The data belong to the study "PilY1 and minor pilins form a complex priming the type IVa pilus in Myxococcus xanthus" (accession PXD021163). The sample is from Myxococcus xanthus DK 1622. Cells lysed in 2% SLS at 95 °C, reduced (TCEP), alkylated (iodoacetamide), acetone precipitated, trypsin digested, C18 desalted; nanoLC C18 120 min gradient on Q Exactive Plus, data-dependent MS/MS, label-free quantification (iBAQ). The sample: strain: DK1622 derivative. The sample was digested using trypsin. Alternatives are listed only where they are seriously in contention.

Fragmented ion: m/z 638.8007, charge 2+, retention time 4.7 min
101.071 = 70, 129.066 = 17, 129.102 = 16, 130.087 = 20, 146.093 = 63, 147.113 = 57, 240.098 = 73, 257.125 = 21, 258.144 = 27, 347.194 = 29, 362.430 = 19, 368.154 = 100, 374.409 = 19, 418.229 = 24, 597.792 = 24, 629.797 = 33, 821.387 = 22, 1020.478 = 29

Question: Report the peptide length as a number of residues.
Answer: It contains 11 residues.

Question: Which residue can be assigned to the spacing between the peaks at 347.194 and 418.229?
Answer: Delta = 71.035; match: alanine (A) (residue mass 71.037).

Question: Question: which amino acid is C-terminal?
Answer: That is lysine (K).

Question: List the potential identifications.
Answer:
- QQQAQM(ox)QAAEK | 99%

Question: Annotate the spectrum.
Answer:
b_3-NH3: 368.154
b_2-NH3: 240.098
a_1: 101.071
y_1: 147.113
parent-H2O++: 629.797
y_9: 1020.478
y_3: 347.194
y_2-H2O: 258.144
y_4: 418.229
y_7: 821.387
b_2: 257.125
y_1-NH3: 130.087
y_1-H2O: 129.102

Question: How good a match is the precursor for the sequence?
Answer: Calculated m/z: 638.8012; error: -0.7 ppm.

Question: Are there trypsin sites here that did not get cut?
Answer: Count: 0.

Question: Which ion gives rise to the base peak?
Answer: The signal at m/z 368.154 corresponds to b_3-NH3, namely the first 3 residues (QQQ), charge 1+ after loss of ammonia.